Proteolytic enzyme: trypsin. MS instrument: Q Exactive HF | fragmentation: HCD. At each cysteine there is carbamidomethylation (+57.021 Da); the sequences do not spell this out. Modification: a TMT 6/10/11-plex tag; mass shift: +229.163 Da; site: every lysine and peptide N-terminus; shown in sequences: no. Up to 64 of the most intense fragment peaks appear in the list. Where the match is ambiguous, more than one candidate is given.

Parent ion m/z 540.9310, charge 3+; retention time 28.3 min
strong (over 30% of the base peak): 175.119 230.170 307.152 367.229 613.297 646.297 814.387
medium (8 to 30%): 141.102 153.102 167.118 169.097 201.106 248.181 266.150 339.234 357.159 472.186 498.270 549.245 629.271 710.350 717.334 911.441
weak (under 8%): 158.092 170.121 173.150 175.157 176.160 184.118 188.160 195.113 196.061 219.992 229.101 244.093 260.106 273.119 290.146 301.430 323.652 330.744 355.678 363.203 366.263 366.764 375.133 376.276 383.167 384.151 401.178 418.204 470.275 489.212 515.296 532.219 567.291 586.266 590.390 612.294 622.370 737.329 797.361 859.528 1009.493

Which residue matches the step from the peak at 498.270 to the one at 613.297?
The gap amounts to 115.027; the matching residue is aspartate (D) at residue mass 115.027.

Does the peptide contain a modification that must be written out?
Nope.

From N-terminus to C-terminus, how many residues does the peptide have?
12 amino acid residues.

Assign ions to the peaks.
175.12: y1 +R; 290.15: y2 +D; 418.20: y3 +Q; 549.25: y4 +M; 646.30: y5 +P; 323.65: y5 2+; 717.33: y6 +A; 814.39: y7 +P; 911.44: y8 +P; 367.23: b1 +H; 184.12: b1 2+; 498.27: b2 +M; 613.30: b3 +D; 307.15: b3 2+; 710.35: b4 +P; 355.68: b4 2+; 158.09: y1-NH3; 273.12: y2-NH3; 401.18: y3-NH3; 532.22: y4-NH3; 629.27: y5-NH3; 797.36: y7-NH3; 339.23: a1; 470.28: a2; 141.10: int. PA-CO; 167.12: int. PP-CO; 169.10: int. PA; 195.11: int. PP; 201.11: int. PM-CO; 229.10: int. PM; 244.09: int. QD; 260.11: int. MQ; 266.15: int. PPA; 357.16: int. PMQ; 363.20: int. PPPA; 375.13: int. MQD; 472.19: int. PMQD; 230.17: cleaved tag

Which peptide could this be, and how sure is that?
HMDPPPAPMQDR [0.99]